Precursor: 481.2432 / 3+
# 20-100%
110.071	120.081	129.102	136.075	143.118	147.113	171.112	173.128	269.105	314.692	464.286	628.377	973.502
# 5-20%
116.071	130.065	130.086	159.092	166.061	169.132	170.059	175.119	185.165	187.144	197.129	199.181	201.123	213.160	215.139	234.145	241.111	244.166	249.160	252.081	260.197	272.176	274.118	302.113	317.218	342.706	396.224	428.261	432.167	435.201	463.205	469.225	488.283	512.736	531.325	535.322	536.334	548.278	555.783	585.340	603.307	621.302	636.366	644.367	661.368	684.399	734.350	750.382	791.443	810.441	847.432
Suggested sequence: SLMHYSSTAFGIK
Match probability: 99%
Close rivals: nothing close
Modifications: none
Chemical formula: C65H100N16O19S
Mass error: +0.4 ppm
Backbone bonds with an ion: 10 of 12
Peak labels:
mz,ion
110.07,Imm-H
120.08,Imm-F
129.10,y1-H2O
130.09,y1-NH3
136.08,Imm-Y
143.12,int GI-CO
147.11,y1
171.11,int GI
173.13,a2
201.12,b2
241.11,int MH-CO
260.20,y2
269.11,int MH
317.22,y3
432.17,int MHY
464.29,y4
469.23,b4
535.32,y5
555.78,y10++
621.30,y11++
636.37,y6
810.44,y8
973.50,y9

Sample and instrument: Peptides were generated by digestion with trypsin. Note that the data were acquired on Q Exactive HF-X with HCD fragmentation.